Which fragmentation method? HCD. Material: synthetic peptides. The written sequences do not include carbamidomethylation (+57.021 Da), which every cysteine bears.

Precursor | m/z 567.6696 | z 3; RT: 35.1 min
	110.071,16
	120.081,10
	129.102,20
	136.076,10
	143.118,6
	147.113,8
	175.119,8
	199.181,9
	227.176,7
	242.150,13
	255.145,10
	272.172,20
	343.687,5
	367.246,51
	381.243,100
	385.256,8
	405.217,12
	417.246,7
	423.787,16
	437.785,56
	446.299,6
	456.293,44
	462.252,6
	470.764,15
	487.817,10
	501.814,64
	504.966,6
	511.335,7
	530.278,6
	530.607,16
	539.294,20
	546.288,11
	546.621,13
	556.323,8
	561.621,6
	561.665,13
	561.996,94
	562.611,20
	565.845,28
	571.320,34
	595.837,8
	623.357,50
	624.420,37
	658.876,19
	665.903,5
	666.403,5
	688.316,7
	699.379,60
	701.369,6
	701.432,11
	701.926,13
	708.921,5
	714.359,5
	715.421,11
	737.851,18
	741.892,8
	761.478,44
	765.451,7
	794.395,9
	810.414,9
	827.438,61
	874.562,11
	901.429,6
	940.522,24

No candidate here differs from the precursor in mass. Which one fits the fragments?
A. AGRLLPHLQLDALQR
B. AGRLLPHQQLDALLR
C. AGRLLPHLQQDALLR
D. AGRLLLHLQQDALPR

Select D (AGRLLLHLQQDALPR). The b and y ions that match come to 5 for A, 4 for B, 5 for C and 23 for D.

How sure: secure, 99%
Annotation: 110.07 = immonium H, 175.12 = y1, 199.18 = LL-CO internal, 227.18 = LL internal, 242.15 = LQ internal, 255.15 = y2-NH3, 272.17 = y2, 367.25 = y3-H2O, 381.24 = b7++, 385.26 = y3, 405.22 = y7-H2O++, 437.79 = b8++, 456.29 = y4, 462.25 = y8-NH3++, 470.76 = y8++, 501.81 = b9++, 511.34 = b5, 539.29 = y9++, 561.67 = parent-H2O+++, 562.00 = parent-NH3+++, 565.85 = b10++, 571.32 = y5, 595.84 = y10++, 623.36 = b11++, 624.42 = b6, 658.88 = b12++, 699.38 = y6, 708.92 = y12++, 715.42 = b13++, 761.48 = b7, 810.41 = y7-NH3, 827.44 = y7, 874.56 = b8, 940.52 = y8